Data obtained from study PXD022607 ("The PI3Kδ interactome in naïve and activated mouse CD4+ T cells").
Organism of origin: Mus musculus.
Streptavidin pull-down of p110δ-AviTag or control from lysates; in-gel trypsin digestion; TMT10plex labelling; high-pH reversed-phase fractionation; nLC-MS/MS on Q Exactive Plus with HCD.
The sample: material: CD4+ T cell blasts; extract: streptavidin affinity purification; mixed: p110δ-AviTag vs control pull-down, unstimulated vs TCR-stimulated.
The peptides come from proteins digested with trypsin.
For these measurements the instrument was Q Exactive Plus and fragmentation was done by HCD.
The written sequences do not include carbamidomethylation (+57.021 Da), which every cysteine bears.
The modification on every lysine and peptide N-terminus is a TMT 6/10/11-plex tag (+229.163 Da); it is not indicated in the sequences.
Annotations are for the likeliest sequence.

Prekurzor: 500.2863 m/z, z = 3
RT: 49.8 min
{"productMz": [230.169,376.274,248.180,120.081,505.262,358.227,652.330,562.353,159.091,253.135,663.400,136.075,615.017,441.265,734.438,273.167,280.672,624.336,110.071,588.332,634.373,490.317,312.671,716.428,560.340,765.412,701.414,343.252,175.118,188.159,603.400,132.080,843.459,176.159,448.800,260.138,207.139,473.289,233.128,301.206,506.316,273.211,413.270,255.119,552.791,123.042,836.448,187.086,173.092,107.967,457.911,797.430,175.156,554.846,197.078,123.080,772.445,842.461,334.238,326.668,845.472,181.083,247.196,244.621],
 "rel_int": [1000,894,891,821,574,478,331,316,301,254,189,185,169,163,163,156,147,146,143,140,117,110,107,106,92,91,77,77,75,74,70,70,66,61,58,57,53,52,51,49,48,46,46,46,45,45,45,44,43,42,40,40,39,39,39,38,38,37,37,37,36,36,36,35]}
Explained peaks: 376.274 y1+ +K, 562.353 y2+ +W, 663.400 y3+ +T, 734.438 y4+ +A, 358.227 b1+ +Q, 505.262 b2+ +M[+15.9949], 652.330 b3+ +F, 765.412 b4+ +L, 836.448 b5+ +A, 273.167 y2-NH3++, 716.428 y4-H2O+, 441.265 b2-CH4SO+, 588.332 b3-CH4SO+, 701.414 b4-CH4SO+, 624.336 a3+, 173.092 int. AT, 120.081 imm. F, 159.091 imm. W, 230.169 intact tag
Candidates, best first:
- QM[+15.9949]FLATWK	secure
Modified residues: oxidation on M2
Monoisotopic mass: 1497.8420 Da
Precursor error: -3.3 ppm
Share of listed intensity explained: 61%
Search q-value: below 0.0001
Protein's organism: Mus musculus
Precursor neutral mass: 1497.837 Da